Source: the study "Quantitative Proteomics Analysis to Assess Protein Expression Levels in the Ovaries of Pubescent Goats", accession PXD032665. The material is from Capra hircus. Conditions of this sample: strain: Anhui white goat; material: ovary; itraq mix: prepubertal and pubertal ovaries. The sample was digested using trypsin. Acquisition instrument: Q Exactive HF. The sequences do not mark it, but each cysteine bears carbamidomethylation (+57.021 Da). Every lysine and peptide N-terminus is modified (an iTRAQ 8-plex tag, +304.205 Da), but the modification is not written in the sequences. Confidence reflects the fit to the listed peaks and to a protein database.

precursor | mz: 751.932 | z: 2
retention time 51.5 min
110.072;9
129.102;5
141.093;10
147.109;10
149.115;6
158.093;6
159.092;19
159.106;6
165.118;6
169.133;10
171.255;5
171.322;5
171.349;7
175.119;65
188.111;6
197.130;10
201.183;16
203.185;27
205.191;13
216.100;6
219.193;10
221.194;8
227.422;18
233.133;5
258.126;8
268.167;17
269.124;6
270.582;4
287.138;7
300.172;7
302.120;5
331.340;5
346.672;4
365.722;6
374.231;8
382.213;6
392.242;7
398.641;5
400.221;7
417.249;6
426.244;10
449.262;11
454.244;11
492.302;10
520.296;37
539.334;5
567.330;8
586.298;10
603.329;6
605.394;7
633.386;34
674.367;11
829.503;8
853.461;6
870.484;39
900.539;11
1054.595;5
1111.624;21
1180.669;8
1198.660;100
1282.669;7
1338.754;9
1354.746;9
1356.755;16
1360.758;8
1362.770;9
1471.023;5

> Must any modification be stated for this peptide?
Nope.

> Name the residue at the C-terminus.
R (arginine).

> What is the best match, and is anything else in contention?
SGALPVAWLER (confidence 99%)

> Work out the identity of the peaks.
175.119 (y1+); 417.249 (y3+); 603.329 (y4+); 674.367 (y5+); 870.484 (y7+); 1054.595 (y9+); 1111.624 (y10+); 392.242 (b1+); 449.262 (b2+); 520.296 (b3+); 633.386 (b4+); 829.503 (b6+); 900.539 (b7+); 158.093 (y1-NH3+); 287.138 (y2-NH3+); 400.221 (y3-NH3+); 586.298 (y4-NH3+); 853.461 (y7-NH3+); 492.302 (a3+); 605.394 (a4+); 268.167 (int(PVA)); 454.244 (int(PVAW)); 567.330 (int(PVAWL)); 159.092 (imm(W))

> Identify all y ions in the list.
y1, y3, y4, y5, y7, y9 and y10.

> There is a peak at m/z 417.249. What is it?
Identity of m/z 417.249: y3+ - the last 3 residues (LER), charge 1+.

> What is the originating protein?
GPI-anchor transamidase component GPAA1 (A0A8C2RFJ8), residues 84 to 94; number of other genes with the same peptide: 1.

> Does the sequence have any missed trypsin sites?
The peptide contains none.